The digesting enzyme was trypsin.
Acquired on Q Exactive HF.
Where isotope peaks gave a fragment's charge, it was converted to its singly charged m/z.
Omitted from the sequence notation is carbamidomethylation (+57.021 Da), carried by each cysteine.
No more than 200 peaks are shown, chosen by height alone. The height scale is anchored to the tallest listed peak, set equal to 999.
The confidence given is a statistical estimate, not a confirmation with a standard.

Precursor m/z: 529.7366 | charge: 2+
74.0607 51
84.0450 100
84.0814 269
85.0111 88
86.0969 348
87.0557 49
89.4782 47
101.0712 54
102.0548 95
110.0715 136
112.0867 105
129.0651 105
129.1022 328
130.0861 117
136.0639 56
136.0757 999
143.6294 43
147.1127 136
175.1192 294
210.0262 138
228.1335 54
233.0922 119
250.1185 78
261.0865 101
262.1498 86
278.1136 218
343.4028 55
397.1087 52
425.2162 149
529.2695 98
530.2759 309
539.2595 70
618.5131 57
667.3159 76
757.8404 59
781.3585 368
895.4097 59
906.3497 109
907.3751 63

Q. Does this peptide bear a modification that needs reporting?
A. Nope.

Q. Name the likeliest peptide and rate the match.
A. YNNQNYSR
Match probability: 99%

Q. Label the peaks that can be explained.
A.
Y immonium 136.0757
y6+ 781.3585
y1+ 175.1192
b2+ 278.1136
y3+ 425.2162
R-NH3 immonium 112.0867
b2-NH3+ 261.0865
Q-NH3 immonium 84.0450
y2+ 262.1498
a2+ 250.1185
y5+ 667.3159
y4+ 539.2595
y7+ 895.4097
Q immonium 101.0712
N immonium 87.0557

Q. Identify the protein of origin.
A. 5'-3' exoribonuclease 2 (RAT1, Q02792, Saccharomyces cerevisiae), residues 884 to 891.

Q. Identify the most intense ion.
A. The ion Y immonium accounts for m/z 136.0757: the immonium ion of tyrosine.

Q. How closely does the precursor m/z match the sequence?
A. Computed m/z 529.7361, giving +0.9 ppm error.